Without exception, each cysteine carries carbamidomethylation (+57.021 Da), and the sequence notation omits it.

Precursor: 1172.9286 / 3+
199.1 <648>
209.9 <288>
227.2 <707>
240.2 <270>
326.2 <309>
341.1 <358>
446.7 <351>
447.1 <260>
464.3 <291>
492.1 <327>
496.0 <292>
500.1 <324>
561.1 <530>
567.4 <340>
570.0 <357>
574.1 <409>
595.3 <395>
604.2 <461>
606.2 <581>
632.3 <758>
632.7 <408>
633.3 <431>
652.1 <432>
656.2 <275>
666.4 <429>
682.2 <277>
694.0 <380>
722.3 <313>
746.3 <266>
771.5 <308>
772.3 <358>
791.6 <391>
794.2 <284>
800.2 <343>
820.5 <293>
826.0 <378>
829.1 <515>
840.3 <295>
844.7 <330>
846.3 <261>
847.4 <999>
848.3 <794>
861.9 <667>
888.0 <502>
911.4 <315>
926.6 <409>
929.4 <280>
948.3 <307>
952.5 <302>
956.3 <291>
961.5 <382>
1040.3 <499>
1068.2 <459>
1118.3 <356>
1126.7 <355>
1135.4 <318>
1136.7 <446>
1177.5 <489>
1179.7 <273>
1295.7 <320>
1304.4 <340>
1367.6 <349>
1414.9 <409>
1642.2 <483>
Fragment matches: 632.3 y6 | 847.4 y8 | 1295.7 y12 | 1126.7 y21 2+ | 1367.6 y26 2+ | 227.2 b2 | 326.2 b3 | 952.5 b9 | 1136.7 b11 | 929.4 y9-NH3 | 199.1 a2
Sequence: ILVIDDDPAIAELVAVNLEM(+15.99)AGYEVSQAEDGIK, 0.90
Modifications: oxidation on M20; Formula: C154H250N36O55S; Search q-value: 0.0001; Species: Trichodesmium erythraeum

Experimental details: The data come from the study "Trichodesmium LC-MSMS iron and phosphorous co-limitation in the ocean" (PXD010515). Derived from Trichodesmium erythraeum IMS101. Recorded for this sample: strain: IMS101. The protease here was trypsin. The measurements were made on Orbitrap Fusion. Fragment tolerance: 0.5 m/z.